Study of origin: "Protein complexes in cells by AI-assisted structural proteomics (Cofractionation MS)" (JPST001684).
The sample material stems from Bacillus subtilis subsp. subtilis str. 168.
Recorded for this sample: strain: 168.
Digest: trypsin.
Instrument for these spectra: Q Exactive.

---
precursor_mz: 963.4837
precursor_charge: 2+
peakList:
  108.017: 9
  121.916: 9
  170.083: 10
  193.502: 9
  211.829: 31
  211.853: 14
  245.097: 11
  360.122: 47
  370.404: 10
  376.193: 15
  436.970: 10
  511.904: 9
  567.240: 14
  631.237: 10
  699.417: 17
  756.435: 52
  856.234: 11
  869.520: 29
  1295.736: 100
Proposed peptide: VGDPM(ox)DPDTIIGPLINSR
ID confidence: fairly confident, 90%
Not ruled out: none
Modifications: oxidation on M5; Monoisotopic mass: 1924.9564 Da; Error: -1.9 ppm; Share of listed intensity explained: 71%; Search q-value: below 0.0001; Protein match: Benzaldehyde dehydrogenase YfmT (yfmT, O06478); Location: 316-333; Species: Bacillus subtilis; Order not shown by the fragments: V1-D6, P7-I10, P13-I15, N16-R18
Peak annotations:
376.193	y3
699.417	y6
756.435	y7
869.520	y8
1295.736	y12
631.237	b6
567.240	b6-CH4SO
245.097	internal PM(ox)
360.122	internal DPM(ox)